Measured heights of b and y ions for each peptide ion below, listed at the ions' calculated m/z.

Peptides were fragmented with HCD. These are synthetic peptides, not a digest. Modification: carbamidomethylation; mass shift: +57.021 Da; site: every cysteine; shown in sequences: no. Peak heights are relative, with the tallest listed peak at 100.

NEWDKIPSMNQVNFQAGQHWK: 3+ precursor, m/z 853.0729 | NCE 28
147.113	18	y1+
244.093	55	b2+
333.192	23	y2+
430.172	33	b3+
470.251	17	y3+
501.251	8	y8++
545.199	19	b4+
607.807	7	y10++
608.277	9	b10++
655.331	36	y5+
672.306	36	b11++
673.294	21	b5+
721.840	16	b12++
726.368	46	y6+
728.858	8	y12++
786.378	89	b6+
794.378	6	y13++
854.427	24	y7+
886.420	100	y15++
942.962	6	y16++
1001.495	36	y8+
1007.010	9	y17++
1064.523	25	y18++
1101.503	17	b9+
1115.538	98	y9+
1157.563	25	y19++
1214.607	22	y10+
1343.605	7	b11+

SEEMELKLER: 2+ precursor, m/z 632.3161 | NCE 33
175.119	32	y1+
217.082	100	b2+
304.162	18	y2+
329.716	5	y5++
346.124	73	b3+
394.237	5	y6++
417.246	40	y3+
459.758	32	y7++
477.165	9	b4+
524.279	42	y8++
545.341	60	y4+
588.800	17	y9++
606.208	10	b5+
658.425	75	y5+
719.292	3	b6+
787.467	81	y6+
918.508	71	y7+
960.471	3	b8+
1047.550	66	y8+
1089.513	3	b9+
1176.593	2	y9+

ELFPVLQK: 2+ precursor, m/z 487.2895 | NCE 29
147.113	5	y1+
243.134	36	b2+
244.166	2	y4++
275.171	11	y2+
292.692	51	y5++
366.226	18	y6++
388.255	23	y3+
390.202	2	b3+
487.324	16	y4+
584.377	100	y5+
731.445	31	y6+

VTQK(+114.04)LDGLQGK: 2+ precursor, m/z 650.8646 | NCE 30
147.113	12	y1+
201.123	21	b2+
204.134	50	y2+
332.193	27	y3+
445.277	6	y4+
485.272	13	b8++
486.777	10	y8++
502.298	44	y5+
549.301	11	b9++
550.807	68	y9++
571.320	15	b4+
601.330	82	y10++
617.325	61	y6+
684.404	7	b5+
730.409	100	y7+
799.431	9	b6+
969.536	13	b8+
972.547	73	y8+
1097.595	9	b9+
1100.606	36	y9+
1201.654	8	y10+

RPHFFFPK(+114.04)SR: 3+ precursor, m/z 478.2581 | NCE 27
175.119	2	y1+
196.114	1	b3++
254.161	12	b2+
262.151	4	y2+
269.648	19	b4++
301.174	35	y4++
343.182	23	b5++
374.709	7	y5++
391.220	19	b3+
416.716	9	b6++
504.289	7	y3+
538.288	22	b4+
586.312	3	b8++
590.307	5	y8++
601.342	100	y4+
685.357	31	b5+
748.410	21	y5+
832.425	13	b6+
895.478	10	y6+
1042.547	3	y7+

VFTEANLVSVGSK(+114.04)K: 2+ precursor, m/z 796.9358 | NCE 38
147.113	25	y1+
247.144	42	b2+
348.192	25	b3+
389.251	48	y2+
476.283	32	y3+
533.304	98	y4+
632.373	47	y5+
719.405	100	y6+
775.398	10	b7+
818.473	66	y7+
931.557	30	y8+
1045.600	21	y9+
1116.637	18	y10+
1346.727	17	y12+

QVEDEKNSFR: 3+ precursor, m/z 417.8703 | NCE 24
175.119	14	y1+
205.113	2	y3++
228.134	8	b2+
322.187	19	y2+
326.182	26	y5++
390.704	77	y6++
409.219	42	y3+
448.217	67	y7++
472.204	3	b4+
512.738	100	y8++
523.262	90	y4+
562.273	23	y9++
651.357	7	y5+
780.400	3	y6+

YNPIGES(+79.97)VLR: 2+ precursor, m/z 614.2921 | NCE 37
175.119	81	y1+
278.114	100	b2+
288.203	27	y2+
375.166	9	b3+
387.271	26	y3+
475.739	27	y8++
740.334	71	y6+
950.471	29	y8+

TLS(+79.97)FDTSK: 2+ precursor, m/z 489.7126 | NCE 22
147.113	8	y1+
215.139	43	b2+
234.145	4	y2+
335.193	7	y3+
382.137	5	b3+
439.189	12	y7++
450.219	6	y4+
597.288	11	y5+
764.286	100	y6+
877.370	3	y7+

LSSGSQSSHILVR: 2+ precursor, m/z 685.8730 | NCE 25
175.119	21	y1+
201.123	8	b2+
274.187	11	y2+
345.177	2	b4+
387.271	25	y3+
432.209	3	b5+
470.272	2	y8++
500.355	10	y4+
513.788	9	y9++
542.299	18	y10++
560.267	5	b6+
585.815	100	y11++
629.331	55	y12++
637.414	13	y5+
647.299	3	b7+
724.446	21	y6+
734.332	2	b8+
811.478	32	y7+
871.390	8	b9+
939.537	13	y8+
984.474	14	b10+
1026.569	8	y9+
1083.591	7	y10+
1097.559	8	b11+
1170.623	12	y11+
1196.627	14	b12+
1257.655	2	y12+

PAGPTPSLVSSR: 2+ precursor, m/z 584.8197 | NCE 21
169.097	52	b2+
175.119	2	y1+
226.119	43	b3+
262.151	2	y2+
349.183	14	y3+
373.214	8	y7++
423.738	2	y8++
424.219	33	b5+
448.251	8	y4+
472.264	22	y9++
500.775	100	y10++
536.293	23	y11++
561.336	3	y5+
608.304	2	b7+
648.367	4	y6+
721.388	2	b8+
745.420	76	y7+
820.456	7	b9+
846.468	10	y8+
943.521	40	y9+
1000.542	90	y10+
1071.579	22	y11+